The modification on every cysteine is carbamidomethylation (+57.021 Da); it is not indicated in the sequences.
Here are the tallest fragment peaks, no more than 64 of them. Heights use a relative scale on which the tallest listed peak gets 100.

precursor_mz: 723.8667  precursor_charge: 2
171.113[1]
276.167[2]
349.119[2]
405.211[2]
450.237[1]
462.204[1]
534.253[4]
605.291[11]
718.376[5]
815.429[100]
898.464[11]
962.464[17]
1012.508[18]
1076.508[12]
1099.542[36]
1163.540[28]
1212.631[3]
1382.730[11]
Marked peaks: 171.11 b2, 276.17 y2, 349.12 internal SNM(+15.99), 405.21 y3, 462.20 internal LSNM(+15.99), 534.25 y4, 605.29 y5, 718.38 y6, 815.43 y7, 898.46 y8-64, 962.46 y8, 1012.51 y9-64, 1076.51 y9, 1099.54 y10-64, 1163.54 y10, 1212.63 y11-64
Assignment: VALSNM(+15.99)PIAEETR
How sure: 0.99
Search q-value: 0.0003 | Protein: Aminopeptidase (LOC112296078, A9TQY2) | Residues: 201-213

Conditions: Taxon: Physcomitrium patens. The peptides come from proteins digested with trypsin. The instrument used was LTQ Orbitrap Velos.